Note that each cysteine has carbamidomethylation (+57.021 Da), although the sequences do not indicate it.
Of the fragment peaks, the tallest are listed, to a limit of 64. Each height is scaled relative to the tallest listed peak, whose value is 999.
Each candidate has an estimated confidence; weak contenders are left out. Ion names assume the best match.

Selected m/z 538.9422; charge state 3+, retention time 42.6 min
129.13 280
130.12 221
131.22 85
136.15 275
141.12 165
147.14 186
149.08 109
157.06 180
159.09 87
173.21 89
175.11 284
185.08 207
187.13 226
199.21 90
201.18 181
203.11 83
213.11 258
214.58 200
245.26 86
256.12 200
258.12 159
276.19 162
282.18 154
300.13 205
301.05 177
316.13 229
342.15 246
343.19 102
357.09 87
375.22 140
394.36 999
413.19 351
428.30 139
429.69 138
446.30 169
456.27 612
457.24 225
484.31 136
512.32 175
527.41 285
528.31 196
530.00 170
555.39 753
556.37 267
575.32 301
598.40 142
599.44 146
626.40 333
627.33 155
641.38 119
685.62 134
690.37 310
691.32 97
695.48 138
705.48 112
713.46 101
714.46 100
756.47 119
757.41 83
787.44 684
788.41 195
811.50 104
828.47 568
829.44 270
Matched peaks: 147.14 [y1], 276.19 [y2], 375.22 [y3], 446.30 [y4], 575.32 [y5], 690.37 [y6], 787.44 [y7], 394.36 [y7^2], 456.27 [b3], 555.39 [b4], 626.40 [b5], 713.46 [b6], 828.47 [b7], 695.48 [b6-H2O], 527.41 [a4], 598.40 [a5], 129.13 [a1 or y1-H2O], 428.30 [a3 or y4-H2O], 159.09 [imm W], 457.24 [b3 iso1], 556.37 [b4 iso1], 627.33 [b5 iso1], 691.32 [y6 iso1], 788.41 [y7 iso1], 829.44 [b7 iso1]
Leading candidate: RWIVASDPDEAVEK
Reliability: 99%
Competing matches: n/a
Modifications: none; Formula: C71H111N19O24; Calculated mass: 1613.8049 Da; Precursor error: -0.1 ppm; Bond coverage: 11 of 13; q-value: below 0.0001; From protein: F420-dependent glucose-6-phosphate dehydrogenase (fgd, A0QQJ4); Position in protein: 283-296; Precursor neutral mass: 1613.805 Da; Residues whose order the peaks leave open: R1-I3

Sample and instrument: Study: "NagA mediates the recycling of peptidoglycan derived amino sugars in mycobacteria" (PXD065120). The sample was taken from Mycolicibacterium smegmatis. Sample conditions: material: whole cells; medium: Middlebrook 7H9; time: mid-exponential phase (OD600 0.8); genotype: wild type. Digest: trypsin. Mass spectrometer: Orbitrap Fusion. The fragment scans are low resolution (about ±0.5 m/z).